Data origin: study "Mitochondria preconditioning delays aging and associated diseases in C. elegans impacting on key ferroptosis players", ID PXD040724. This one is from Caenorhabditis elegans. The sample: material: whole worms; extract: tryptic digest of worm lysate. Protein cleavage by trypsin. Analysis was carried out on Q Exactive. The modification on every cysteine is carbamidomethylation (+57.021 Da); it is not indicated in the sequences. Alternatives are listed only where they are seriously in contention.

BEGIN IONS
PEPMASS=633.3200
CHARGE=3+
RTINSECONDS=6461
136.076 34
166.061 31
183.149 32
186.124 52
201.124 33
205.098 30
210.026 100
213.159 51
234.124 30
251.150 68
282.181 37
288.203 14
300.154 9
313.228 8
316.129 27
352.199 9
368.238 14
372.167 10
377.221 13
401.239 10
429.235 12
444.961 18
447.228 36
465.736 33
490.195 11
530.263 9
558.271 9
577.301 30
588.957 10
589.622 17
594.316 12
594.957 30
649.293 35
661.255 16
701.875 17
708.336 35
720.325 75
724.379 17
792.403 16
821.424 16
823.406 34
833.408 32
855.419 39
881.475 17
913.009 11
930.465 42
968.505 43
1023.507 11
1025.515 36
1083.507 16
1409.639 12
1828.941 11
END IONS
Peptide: TMLHQLMLPLASDQGSR
Conf.: probable
PTMs: none
Molecular formula: C80H136N24O25S2
Calculated mass: 1896.9550 Da
Share of listed intensity explained: 31%
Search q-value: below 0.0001
Protein match: Ubiquitin conjugation factor E4 ufd-2 (ufd-2, Q09349)
Position in protein: 333-349
Protein's organism: Caenorhabditis elegans
Observed mass: 1896.938 Da
Fragment ions: 205.098 a2, 282.181 internal-PLA, 447.228 y4, 465.736 y9++, 649.293 y6, 720.325 y7, 724.379 b6, 833.408 y8, 855.419 b7, 930.465 y9, 968.505 b8
Likely co-fragmented peptide: IHTDFEKGFIMAEVMK, charge 3, m/z 632.65; its peaks: 251.150 b2, 352.199 b3, 377.221 y3, 577.301 y5, 708.336 y6, 821.424 y7, 1025.515 y9